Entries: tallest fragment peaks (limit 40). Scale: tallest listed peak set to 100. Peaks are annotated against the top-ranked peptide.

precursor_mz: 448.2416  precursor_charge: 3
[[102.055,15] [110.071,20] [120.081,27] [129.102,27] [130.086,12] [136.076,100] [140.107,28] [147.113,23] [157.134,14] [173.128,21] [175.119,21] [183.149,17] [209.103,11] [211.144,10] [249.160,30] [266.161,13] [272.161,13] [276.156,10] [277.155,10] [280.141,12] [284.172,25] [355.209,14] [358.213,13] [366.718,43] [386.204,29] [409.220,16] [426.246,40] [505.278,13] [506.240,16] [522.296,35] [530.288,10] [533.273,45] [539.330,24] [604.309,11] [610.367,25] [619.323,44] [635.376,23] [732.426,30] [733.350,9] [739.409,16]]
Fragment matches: 102.055 imm E | 110.071 imm H | 120.081 imm F | 129.102 y1-H2O | 130.086 y1-NH3 | 147.113 y1 | 157.134 a1 | 209.103 int. AH | 266.161 y2-H2O | 272.161 b2 | 280.141 int. AAH | 284.172 y2 | 355.209 y3 | 358.213 a3 | 386.204 b3 | 409.220 y4-NH3 | 426.246 y4 | 505.278 a4 | 533.273 b4 | 539.330 y5 | 604.309 b5 | 610.367 y6 | 733.350 b6 | 739.409 y7
Putative peptide: K[Propionyl]SNFAEALAAHK (45%) or [Propionyl]-KSNFAEALAAHK (40%)
Localization is not certain.
Protein: Protein disulfide-isomerase (P4HB, P07237)
Protein positions: 31-42
Organism: Homo sapiens
Precursor neutral mass: 1341.703 Da

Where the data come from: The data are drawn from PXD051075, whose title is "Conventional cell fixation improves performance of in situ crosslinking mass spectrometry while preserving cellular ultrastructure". The study's record names Escherichia coli and Homo sapiens. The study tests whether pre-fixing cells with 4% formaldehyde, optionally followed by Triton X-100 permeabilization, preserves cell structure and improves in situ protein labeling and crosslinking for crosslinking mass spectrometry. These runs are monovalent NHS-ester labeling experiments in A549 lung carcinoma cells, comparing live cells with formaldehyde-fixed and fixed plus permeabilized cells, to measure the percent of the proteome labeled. Live, formaldehyde-fixed or fixed+permeabilized A549 cells labeled with 1 mM NHS ester for 30 min, Tris-quenched, formaldehyde reversed by boiling, SP3 cleanup, trypsin digest, C18 ZipTip; nanoLC C18 50 cm, Orbitrap Eclipse DDA stepped HCD. Sample conditions: strain: A549; material: cells; treatment: no fixation; dose: 1 mM labeling reagent; time: 30 min labeling; medium: Ham's F-12K with 10% FBS. Enzyme used for proteolysis: trypsin. Instrument and fragmentation method: Orbitrap Eclipse, HCD.